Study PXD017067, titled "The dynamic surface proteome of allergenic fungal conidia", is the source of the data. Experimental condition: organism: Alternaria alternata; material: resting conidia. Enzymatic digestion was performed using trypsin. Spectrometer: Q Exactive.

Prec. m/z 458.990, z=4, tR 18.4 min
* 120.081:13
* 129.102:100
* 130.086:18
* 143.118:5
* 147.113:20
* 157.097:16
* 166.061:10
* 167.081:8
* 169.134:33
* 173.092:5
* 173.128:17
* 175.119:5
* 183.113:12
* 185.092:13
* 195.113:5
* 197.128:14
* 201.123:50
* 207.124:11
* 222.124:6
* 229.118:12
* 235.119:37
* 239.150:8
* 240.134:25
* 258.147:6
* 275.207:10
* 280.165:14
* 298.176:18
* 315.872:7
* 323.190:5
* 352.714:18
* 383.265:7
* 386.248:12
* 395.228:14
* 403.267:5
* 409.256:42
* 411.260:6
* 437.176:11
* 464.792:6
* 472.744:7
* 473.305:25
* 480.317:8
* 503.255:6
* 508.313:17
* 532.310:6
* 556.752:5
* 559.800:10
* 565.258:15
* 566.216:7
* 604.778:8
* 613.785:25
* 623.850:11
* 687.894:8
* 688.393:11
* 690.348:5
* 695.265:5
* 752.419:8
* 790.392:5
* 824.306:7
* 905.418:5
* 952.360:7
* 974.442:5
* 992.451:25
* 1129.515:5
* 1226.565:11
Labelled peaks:
129.102 y1-H2O+
130.086 y1-NH3+
147.113 y1+
169.134 a2+
197.128 b2+
258.147 y4-NH3++
275.207 y2+
280.165 internal PSL-H2O
298.176 internal PSL
395.228 internal PPSL
403.267 y3+
411.260 internal PSLI
437.176 internal PHSD
508.313 internal PPSLI
532.310 y4+
565.258 y9++
566.216 internal PHSDE
604.778 y10-H2O++
613.785 y10++
695.265 internal PHSDEE
790.392 y6+
905.418 y7+
974.442 y8-H2O+
992.451 y8+
1129.515 y9+
1226.565 y10+
Shortlist:
  VPPSLIPHSDEEEQKK, probability 0.99
PTMs: none | Chemical formula: C80H129N21O28 | Monoisotopic mass: 1831.9316 Da | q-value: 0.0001 | Precursor neutral mass: 1831.931 Da